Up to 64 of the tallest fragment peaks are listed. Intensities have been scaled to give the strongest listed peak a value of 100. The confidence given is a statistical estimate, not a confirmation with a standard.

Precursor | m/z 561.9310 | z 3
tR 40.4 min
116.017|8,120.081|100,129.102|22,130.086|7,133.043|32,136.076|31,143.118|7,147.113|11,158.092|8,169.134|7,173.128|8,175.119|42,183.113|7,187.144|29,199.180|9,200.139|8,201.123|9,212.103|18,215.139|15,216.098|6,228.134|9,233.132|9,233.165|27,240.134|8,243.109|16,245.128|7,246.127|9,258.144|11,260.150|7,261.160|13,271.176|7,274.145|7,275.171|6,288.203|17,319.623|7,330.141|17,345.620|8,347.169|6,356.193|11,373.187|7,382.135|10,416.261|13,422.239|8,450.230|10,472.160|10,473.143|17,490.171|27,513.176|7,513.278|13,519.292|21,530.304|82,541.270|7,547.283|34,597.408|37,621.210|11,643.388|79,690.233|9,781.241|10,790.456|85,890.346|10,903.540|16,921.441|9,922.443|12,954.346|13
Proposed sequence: QSNC[Carbamidomethyl]MC[Carbamidomethyl]IFINQIR, near certain
Molecular formula: C69H114N22O21S3; Calculated mass: 1682.7691 Da; Error: +1.2 ppm; Matched intensity: 59%; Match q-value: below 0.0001; Organism: Aliivibrio salmonicida; Precursor neutral mass: 1682.771 Da
Fragment ions: [(120.081, "Imm-F"), (133.043, "Imm-C(cam)"), (158.092, "y1-NH3+"), (175.119, "y1+"), (200.139, "int. IN-CO"), (216.098, "b2+"), (228.134, "int. IN"), (233.165, "int. IF-CO"), (243.109, "int. NQ"), (261.160, "int. IF"), (271.176, "y2-NH3+"), (288.203, "y2+"), (330.141, "b3+"), (356.193, "int. INQ"), (416.261, "y3+"), (472.160, "b4-H2O+"), (473.143, "b4-NH3+"), (490.171, "b4+"), (513.278, "y4-NH3+"), (530.304, "y4+"), (621.210, "b5+"), (643.388, "y5+"), (781.241, "b6+"), (790.456, "y6+"), (903.540, "y7+")]

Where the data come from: The specimen is from Aliivibrio salmonicida LFI1238. Sample details: strain: LFI1238; medium: minimal medium with 1% beta-chitin as sole carbon source; time: mid-exponential phase. The sample was digested using trypsin. MS instrument: Q Exactive | fragmentation: HCD.